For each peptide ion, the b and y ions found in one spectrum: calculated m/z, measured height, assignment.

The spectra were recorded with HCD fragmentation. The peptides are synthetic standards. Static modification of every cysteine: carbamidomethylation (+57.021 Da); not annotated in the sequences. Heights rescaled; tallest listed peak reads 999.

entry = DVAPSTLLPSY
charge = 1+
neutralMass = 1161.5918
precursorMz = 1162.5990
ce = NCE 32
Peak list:
• 182.081 Th, 28 y1
• 215.103 Th, 172 b2
• 269.113 Th, 206 y2
• 286.140 Th, 909 b3
• 366.166 Th, 999 y3
• 383.193 Th, 111 b4
• 479.250 Th, 369 y4
• 571.272 Th, 158 b6
• 684.356 Th, 406 b7
• 797.440 Th, 135 b8
• 877.467 Th, 32 y8
• 948.504 Th, 8 y9
//

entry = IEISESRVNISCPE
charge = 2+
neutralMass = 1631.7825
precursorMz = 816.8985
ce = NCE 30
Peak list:
• 148.060 Th, 18 y1
• 243.134 Th, 217 b2
• 245.113 Th, 999 y2
• 356.218 Th, 20 b3
• 405.144 Th, 125 y3
• 443.250 Th, 6 b4
• 457.751 Th, 2 b8(2+)
• 492.176 Th, 16 y4
• 514.772 Th, 26 b9(2+)
• 571.314 Th, 12 b10(2+)
• 572.293 Th, 4 b5
• 605.260 Th, 3 y5
• 614.830 Th, 4 b11(2+)
• 694.846 Th, 5 b12(2+)
• 719.303 Th, 5 y6
• 743.372 Th, 3 b13(2+)
• 815.426 Th, 26 b7
• 914.494 Th, 24 b8
• 974.472 Th, 9 y8
• 1028.537 Th, 53 b9
• 1061.504 Th, 32 y9
• 1141.621 Th, 92 b10
• 1190.547 Th, 20 y10
• 1228.653 Th, 98 b11
• 1277.579 Th, 73 y11
• 1388.684 Th, 202 b12
• 1390.663 Th, 48 y12
• 1519.706 Th, 7 y13
//

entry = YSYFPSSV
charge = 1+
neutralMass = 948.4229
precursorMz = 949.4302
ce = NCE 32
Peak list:
• 118.086 Th, 18 y1
• 205.118 Th, 167 y2
• 251.103 Th, 224 b2
• 292.150 Th, 153 y3
• 389.203 Th, 999 y4
• 414.166 Th, 126 b3
• 536.271 Th, 170 y5
• 561.234 Th, 15 b4
• 658.287 Th, 5 b5
//

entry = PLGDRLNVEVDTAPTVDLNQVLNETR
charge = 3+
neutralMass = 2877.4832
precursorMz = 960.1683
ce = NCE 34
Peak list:
• 175.119 Th, 233 y1
• 211.144 Th, 197 b2
• 268.166 Th, 36 b3
• 270.150 Th, 46 b5(2+)
• 276.167 Th, 493 y2
• 383.193 Th, 80 b4
• 383.714 Th, 174 b7(2+)
• 405.209 Th, 152 y3
• 433.248 Th, 200 b8(2+)
• 497.769 Th, 905 b9(2+)
• 519.252 Th, 433 y4
• 539.294 Th, 93 b5
• 547.304 Th, 299 b10(2+)
• 604.817 Th, 575 b11(2+)
• 632.336 Th, 709 y5
• 652.378 Th, 46 b6
• 655.341 Th, 213 b12(2+)
• 690.859 Th, 35 b13(2+)
• 731.405 Th, 458 y6
• 749.897 Th, 173 y13(2+)
• 766.421 Th, 227 b7
• 859.463 Th, 333 y7
• 865.489 Th, 279 b8
• 896.957 Th, 17 b17(2+)
• 973.506 Th, 649 y8
• 994.532 Th, 717 b9
• 1074.550 Th, 23 b20(2+)
• 1086.590 Th, 506 y9
• 1093.600 Th, 242 b10
• 1201.617 Th, 712 y10
• 1208.627 Th, 489 b11
• 1300.686 Th, 280 y11
• 1309.675 Th, 197 b12
• 1334.680 Th, 52 y24(2+)
• 1352.693 Th, 449 b25(2+)
• 1380.712 Th, 614 b13
• 1401.733 Th, 199 y12
• 1498.786 Th, 999 y13
• 1569.823 Th, 55 y14
• 1670.871 Th, 23 y15
//

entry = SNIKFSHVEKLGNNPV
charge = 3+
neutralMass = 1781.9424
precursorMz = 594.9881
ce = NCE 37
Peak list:
• 118.086 Th, 7 y1
• 202.082 Th, 554 b2
• 215.139 Th, 999 y2
• 315.166 Th, 69 b3
• 329.182 Th, 18 y3
• 407.714 Th, 75 b7(2+)
• 443.261 Th, 28 b4
• 457.248 Th, 22 b8(2+)
• 521.769 Th, 72 b9(2+)
• 553.801 Th, 8 y10(2+)
• 585.817 Th, 41 b10(2+)
• 590.330 Th, 56 b5
• 642.359 Th, 50 b11(2+)
• 670.870 Th, 36 b12(2+)
• 677.362 Th, 43 b6
• 727.891 Th, 73 b13(2+)
• 734.899 Th, 19 y13(2+)
• 741.425 Th, 17 y7
• 784.913 Th, 29 b14(2+)
• 814.421 Th, 69 b7
• 870.468 Th, 15 y8
• 913.489 Th, 48 b8
• 969.536 Th, 17 y9
• 1042.532 Th, 49 b9
• 1170.627 Th, 8 b10
//

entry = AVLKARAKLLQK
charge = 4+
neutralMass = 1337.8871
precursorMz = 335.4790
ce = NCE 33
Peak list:
• 147.113 Th, 698 y1
• 171.113 Th, 246 b2
• 251.173 Th, 50 y4(2+)
• 275.171 Th, 206 y2
• 352.573 Th, 56 y9(3+)
• 388.255 Th, 215 y3
• 464.309 Th, 757 y8(2+)
• 501.340 Th, 69 y4
• 528.356 Th, 999 y9(2+)
• 584.898 Th, 299 y10(2+)
• 927.610 Th, 164 y8
//

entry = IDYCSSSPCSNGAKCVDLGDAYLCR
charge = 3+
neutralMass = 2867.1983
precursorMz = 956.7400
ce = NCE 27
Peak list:
• 175.119 Th, 62 y1
• 229.118 Th, 142 b2
• 392.182 Th, 122 b3
• 448.234 Th, 70 y3
• 682.334 Th, 193 y5
• 797.361 Th, 56 y6
• 854.383 Th, 175 y7
• 856.398 Th, 74 y15(2+)
• 899.914 Th, 76 y16(2+)
• 967.467 Th, 189 y8
• 1028.456 Th, 999 y18(2+)
• 1071.972 Th, 390 y19(2+)
• 1082.494 Th, 243 y9
• 1115.488 Th, 362 y20(2+)
• 1159.004 Th, 807 y21(2+)
• 1181.562 Th, 75 y10
• 1239.019 Th, 285 y22(2+)
• 1320.551 Th, 177 y23(2+)
• 1341.593 Th, 158 y11
• 1378.064 Th, 169 y24(2+)
//

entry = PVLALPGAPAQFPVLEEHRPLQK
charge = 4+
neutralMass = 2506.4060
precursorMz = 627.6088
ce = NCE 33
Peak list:
• 147.113 Th, 34 y1
• 197.128 Th, 234 b2
• 275.171 Th, 23 y2
• 310.213 Th, 249 b3
• 381.250 Th, 583 b4
• 388.255 Th, 6 y3
• 389.738 Th, 46 y6(2+)
• 449.258 Th, 116 y11(3+)
• 454.259 Th, 31 y7(2+)
• 485.308 Th, 136 y4
• 494.334 Th, 500 b5
• 498.281 Th, 20 y12(3+)
• 518.780 Th, 25 y8(2+)
• 575.322 Th, 138 y9(2+)
• 596.997 Th, 560 y15(3+)
• 620.676 Th, 15 y16(3+)
• 624.857 Th, 78 y10(2+)
• 641.409 Th, 61 y5
• 648.408 Th, 358 b7
• 672.034 Th, 59 y18(3+)
• 673.383 Th, 999 y11(2+)
• 719.445 Th, 342 b8
• 746.917 Th, 410 y12(2+)
• 778.468 Th, 108 y6
• 810.946 Th, 198 y13(2+)
• 846.465 Th, 250 y14(2+)
• 887.535 Th, 34 b10
• 894.991 Th, 388 y15(2+)
• 907.511 Th, 72 y7
• 930.510 Th, 22 y16(2+)
• 959.021 Th, 29 y17(2+)
• 1007.547 Th, 24 y18(2+)
• 1015.594 Th, 36 b11
• 1036.553 Th, 74 y8
• 1149.637 Th, 74 y9
• 1248.706 Th, 21 y10
• 1345.759 Th, 143 y11
• 1492.827 Th, 23 y12
//

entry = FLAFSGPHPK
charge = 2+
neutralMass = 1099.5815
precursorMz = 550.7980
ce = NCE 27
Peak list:
• 147.113 Th, 7 y1
• 244.166 Th, 107 y2
• 261.160 Th, 423 b2
• 332.197 Th, 185 b3
• 381.224 Th, 7 y3
• 385.203 Th, 22 y7(2+)
• 420.722 Th, 130 y8(2+)
• 477.264 Th, 94 y9(2+)
• 478.277 Th, 31 y4
• 479.265 Th, 18 b4
• 535.299 Th, 110 y5
• 566.297 Th, 7 b5
• 622.331 Th, 289 y6
• 769.399 Th, 341 y7
• 840.436 Th, 999 y8
• 857.430 Th, 73 b8
• 953.520 Th, 51 y9
//

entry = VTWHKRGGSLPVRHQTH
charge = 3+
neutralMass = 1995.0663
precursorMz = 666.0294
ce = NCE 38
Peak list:
• 156.077 Th, 999 y1
• 201.123 Th, 92 b2
• 257.124 Th, 135 y2
• 385.183 Th, 33 y3
• 437.736 Th, 132 y7(2+)
• 461.754 Th, 37 b8(2+)
• 522.242 Th, 42 y4
• 524.262 Th, 45 b4
• 561.812 Th, 36 b10(2+)
• 672.866 Th, 50 y12(2+)
• 678.343 Th, 49 y5
• 736.913 Th, 261 y13(2+)
• 737.923 Th, 125 b13(2+)
• 777.411 Th, 48 y6
• 805.443 Th, 250 y14(2+)
• 806.453 Th, 107 b14(2+)
• 870.482 Th, 72 b15(2+)
• 874.464 Th, 333 y7
• 898.482 Th, 411 y15(2+)
• 922.501 Th, 49 b8
• 949.006 Th, 140 y16(2+)
• 1122.617 Th, 33 b10
• 1188.623 Th, 38 y11
//

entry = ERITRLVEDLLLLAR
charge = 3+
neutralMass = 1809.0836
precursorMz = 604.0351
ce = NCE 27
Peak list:
• 175.119 Th, 197 y1
• 246.156 Th, 29 y2
• 286.151 Th, 83 b2
• 328.696 Th, 64 b5(2+)
• 359.240 Th, 52 y3
• 472.324 Th, 133 y4
• 499.293 Th, 142 b8(2+)
• 556.807 Th, 999 b9(2+)
• 585.408 Th, 60 y5
• 613.349 Th, 49 b10(2+)
• 669.891 Th, 83 b11(2+)
• 698.492 Th, 329 y6
• 726.433 Th, 100 b12(2+)
• 762.977 Th, 128 y13(2+)
• 813.519 Th, 74 y7
• 818.493 Th, 170 b14(2+)
//

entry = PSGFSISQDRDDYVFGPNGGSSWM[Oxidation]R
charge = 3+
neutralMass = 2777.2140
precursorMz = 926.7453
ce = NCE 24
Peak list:
• 175.119 Th, 134 y1
• 185.092 Th, 261 b2
• 389.182 Th, 203 b4
• 476.214 Th, 104 b5
• 504.222 Th, 839 y9(2+)
• 532.733 Th, 563 y10(2+)
• 606.267 Th, 437 y11(2+)
• 653.289 Th, 522 b12(2+)
• 682.298 Th, 211 y5
• 734.821 Th, 633 b13(2+)
• 739.319 Th, 160 y6
• 784.355 Th, 926 b14(2+)
• 796.341 Th, 305 y7
• 857.889 Th, 295 b15(2+)
• 886.400 Th, 294 b16(2+)
• 910.384 Th, 159 y8
• 1007.436 Th, 513 y9
• 1064.458 Th, 999 y10
• 1095.469 Th, 367 y19(2+)
• 1152.011 Th, 203 y20(2+)
• 1195.527 Th, 379 y21(2+)
• 1211.526 Th, 585 y11
• 1297.572 Th, 680 y23(2+)
• 1341.088 Th, 180 y24(2+)
• 1567.702 Th, 193 b14
//

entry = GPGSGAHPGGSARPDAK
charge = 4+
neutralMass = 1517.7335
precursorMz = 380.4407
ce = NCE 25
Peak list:
• 147.113 Th, 78 y1
• 155.081 Th, 213 b2
• 212.103 Th, 47 b3
• 218.150 Th, 612 y2
• 319.170 Th, 283 y10(3+)
• 329.188 Th, 31 y6(2+)
• 364.856 Th, 34 y11(3+)
• 407.543 Th, 124 y13(3+)
• 429.725 Th, 57 y9(2+)
• 430.230 Th, 56 y4
• 434.538 Th, 33 b15(3+)
• 436.553 Th, 190 y14(3+)
• 455.560 Th, 999 y15(3+)
• 478.251 Th, 580 y10(2+)
• 487.911 Th, 46 y16(3+)
• 546.781 Th, 121 y11(2+)
• 564.253 Th, 39 b7
• 610.810 Th, 128 y13(2+)
• 858.443 Th, 58 y9
• 955.496 Th, 39 y10
//